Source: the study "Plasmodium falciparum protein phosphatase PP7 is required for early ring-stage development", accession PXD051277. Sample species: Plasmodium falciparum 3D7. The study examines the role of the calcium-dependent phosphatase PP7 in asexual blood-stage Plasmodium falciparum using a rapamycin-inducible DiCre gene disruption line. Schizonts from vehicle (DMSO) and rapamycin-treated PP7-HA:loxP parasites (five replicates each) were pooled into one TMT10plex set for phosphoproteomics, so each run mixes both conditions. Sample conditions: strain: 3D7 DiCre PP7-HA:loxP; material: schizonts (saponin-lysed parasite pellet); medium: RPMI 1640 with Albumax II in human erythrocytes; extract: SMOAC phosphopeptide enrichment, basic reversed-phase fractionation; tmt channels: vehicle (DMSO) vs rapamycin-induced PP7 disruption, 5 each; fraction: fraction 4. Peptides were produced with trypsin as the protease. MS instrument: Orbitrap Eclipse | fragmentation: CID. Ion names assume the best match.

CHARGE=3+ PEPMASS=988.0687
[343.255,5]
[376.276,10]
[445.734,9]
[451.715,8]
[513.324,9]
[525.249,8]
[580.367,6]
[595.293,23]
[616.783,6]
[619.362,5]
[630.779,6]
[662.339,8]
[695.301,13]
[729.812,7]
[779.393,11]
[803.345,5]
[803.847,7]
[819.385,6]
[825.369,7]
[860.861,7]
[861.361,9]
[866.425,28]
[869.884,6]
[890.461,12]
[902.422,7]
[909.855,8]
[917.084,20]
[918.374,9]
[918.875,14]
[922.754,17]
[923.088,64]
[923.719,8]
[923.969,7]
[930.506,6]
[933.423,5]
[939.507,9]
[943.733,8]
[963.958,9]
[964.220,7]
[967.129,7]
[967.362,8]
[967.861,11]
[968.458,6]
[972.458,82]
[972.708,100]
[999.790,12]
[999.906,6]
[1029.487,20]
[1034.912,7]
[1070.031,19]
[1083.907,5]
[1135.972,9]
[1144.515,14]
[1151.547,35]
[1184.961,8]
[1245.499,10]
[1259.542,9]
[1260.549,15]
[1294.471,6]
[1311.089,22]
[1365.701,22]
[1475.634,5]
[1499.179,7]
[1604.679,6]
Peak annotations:
376.276	y1 +K(tmt)
619.362	y3 +NE
779.393	y4 +C(cam)
866.425	y5 +S
1029.487	y6 +Y
1144.515	y7 +D
1259.542	y8 +D
595.293	b3 +(tmt)-SYD
819.385	b5 +SH
1260.549	b8 +T(ph)FI
630.779	b8++
695.301	b9++ +E
909.855	b12++ +S(ph)FD
967.362	b13++ +D
1475.634	y10-H3PO4
1604.679	y11-H3PO4
902.422	b6-H3PO4
451.715	b6-H3PO4++
525.249	b7-H3PO4++
729.812	b10-H3PO4++
803.345	b11-H3PO4++
860.861	b12-H3PO4++
918.374	b13-H3PO4++
999.906	b14-H3PO4++
803.847	b11-H3PO4++ iso1
861.361	b12-H3PO4++ iso1
918.875	b13-H3PO4++ iso1
967.861	b13++ iso1
Putative peptide: (tmt)-SYDSHT(ph)FIES(ph)FDDYSC(cam)NEK(tmt)
Assignment confidence: 95%
Other candidates: (tmt)-SYDS(ph)HTFIES(ph)FDDYSC(cam)NEK(tmt) (prob. 5%)
Mods: a TMT 6/10/11-plex tag on the N-terminus, phosphorylation on T6, phosphorylation on S10, carbamidomethylation on C16 and a TMT 6/10/11-plex tag on K19 | Monoisotopic mass: 2961.1859 Da | Error: -0.5 ppm | Share of listed intensity explained: 33% | Bond coverage: 11 of 18 | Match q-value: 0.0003 | Order not shown by the fragments: S1-D3, S4-H5, T6-I8, S10-F11, N17-E18